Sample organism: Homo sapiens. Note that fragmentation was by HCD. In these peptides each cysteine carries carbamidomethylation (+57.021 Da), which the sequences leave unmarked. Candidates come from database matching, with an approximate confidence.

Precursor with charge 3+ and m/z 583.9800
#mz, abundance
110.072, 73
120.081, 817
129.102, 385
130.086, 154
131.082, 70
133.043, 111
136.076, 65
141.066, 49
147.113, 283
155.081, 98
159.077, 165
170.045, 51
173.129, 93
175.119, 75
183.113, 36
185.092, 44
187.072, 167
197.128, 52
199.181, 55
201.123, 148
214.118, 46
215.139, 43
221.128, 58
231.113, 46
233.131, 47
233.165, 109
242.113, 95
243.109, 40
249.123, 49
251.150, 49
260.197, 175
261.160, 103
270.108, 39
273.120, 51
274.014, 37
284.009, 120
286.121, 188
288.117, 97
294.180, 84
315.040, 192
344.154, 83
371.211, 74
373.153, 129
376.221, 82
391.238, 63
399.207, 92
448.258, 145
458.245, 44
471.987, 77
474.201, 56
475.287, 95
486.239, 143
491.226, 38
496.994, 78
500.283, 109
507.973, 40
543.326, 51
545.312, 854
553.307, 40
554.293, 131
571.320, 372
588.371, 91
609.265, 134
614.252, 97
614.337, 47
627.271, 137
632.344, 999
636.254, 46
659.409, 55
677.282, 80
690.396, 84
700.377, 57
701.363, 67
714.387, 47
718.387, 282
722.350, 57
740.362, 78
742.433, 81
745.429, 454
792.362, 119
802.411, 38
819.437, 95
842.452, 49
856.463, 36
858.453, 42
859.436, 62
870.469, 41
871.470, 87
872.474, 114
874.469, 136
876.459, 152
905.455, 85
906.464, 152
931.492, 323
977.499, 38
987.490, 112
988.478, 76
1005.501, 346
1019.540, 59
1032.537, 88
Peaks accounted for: 147.113 (y1 +K), 260.197 (y2 +I), 391.238 (y3 +M), 448.258 (y4 +G), 545.312 (y5 +P), 632.344 (y6 +S), 745.429 (y7 +I), 874.469 (y8 +E), 931.492 (y9 +G), 1032.537 (y10 +T), 500.283 (b5), 571.320 (b6 +A), 718.387 (b7 +F), 819.437 (b8 +T), 876.459 (b9 +G), 1005.501 (b10 +E), 802.411 (b16++), 129.102 (y1-H2O), 130.086 (y1-NH3), 614.337 (y6-H2O), 856.463 (y8-H2O), 553.307 (b6-H2O), 554.293 (b6-NH3), 700.377 (b7-H2O), 701.363 (b7-NH3), 858.453 (b9-H2O), 859.436 (b9-NH3), 987.490 (b10-H2O), 988.478 (b10-NH3), 543.326 (a6), 690.396 (a7), 977.499 (a10), 131.082 (internal TG-CO), 141.066 (internal TG-H2O), 155.081 (internal PG), 159.077 (internal TG), 173.129 (internal VT-CO), 183.113 (internal VT-H2O), 185.092 (internal SP), 187.072 (internal GE), 201.123 (internal VT), 221.128 (internal FT-CO), 231.113 (internal FT-H2O), 242.113 (internal SPG), 243.109 (internal NGA), 249.123 (internal FT), 270.108 (internal TGE-H2O), 273.120 (internal TNG), 286.121 (internal PGM), 288.117 (internal TGE), 344.154 (internal TNGA), 373.153 (internal SPGM), 399.207 (internal PGMI), 120.081 (imm. F)
Possible identities:
- KVTNGAFTGEISPGMIK (99%)
PTMs: none
Bond coverage: 12 of 16
Protein match: Triosephosphate isomerase (TPI1, P60174)
Location: 69-85
Organism: Homo sapiens
Observed mass: 1748.918 Da